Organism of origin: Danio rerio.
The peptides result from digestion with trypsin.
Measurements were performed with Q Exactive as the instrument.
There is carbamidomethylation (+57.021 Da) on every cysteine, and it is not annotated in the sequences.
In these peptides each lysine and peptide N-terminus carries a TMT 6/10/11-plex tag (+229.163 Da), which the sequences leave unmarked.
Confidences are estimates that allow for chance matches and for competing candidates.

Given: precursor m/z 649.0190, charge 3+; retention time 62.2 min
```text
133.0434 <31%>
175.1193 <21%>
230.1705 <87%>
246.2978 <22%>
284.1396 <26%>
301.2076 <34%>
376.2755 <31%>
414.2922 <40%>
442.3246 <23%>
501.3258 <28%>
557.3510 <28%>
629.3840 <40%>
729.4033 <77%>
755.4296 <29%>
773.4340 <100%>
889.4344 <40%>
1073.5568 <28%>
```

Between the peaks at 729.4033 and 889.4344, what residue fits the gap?
Gap: 160.0311 | Match: cysteine (C) with carbamidomethylation | Residue mass: 160.0306

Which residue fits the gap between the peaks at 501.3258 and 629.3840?
A gap of 128.0582 fits glutamine (Q), residue mass 128.0586.

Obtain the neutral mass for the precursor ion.
In daltons, 1944.035, from (m/z − 1.00728) × 3.

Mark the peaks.
133.0434 = imm C(cam), 175.1193 = y1, 230.1705 = tag ion, 284.1396 = internal PW, 301.2076 = b1, 414.2922 = b2, 501.3258 = b3, 629.3840 = b4, 729.4033 = y6, 755.4296 = b6-H2O, 773.4340 = b6, 889.4344 = y7, 1073.5568 = y9

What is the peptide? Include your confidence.
  AISQSGVALCPWAISR	confident

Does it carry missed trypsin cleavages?
No, none.

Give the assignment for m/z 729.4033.
The identity of the m/z 729.4033 peak is y6: the last 6 residues (PWAISR), charge 1+.

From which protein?
Carboxylic ester hydrolase (cel.1, Q7SXC0), residues 233 to 248.

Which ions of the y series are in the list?
y1, y6, y7 and y9.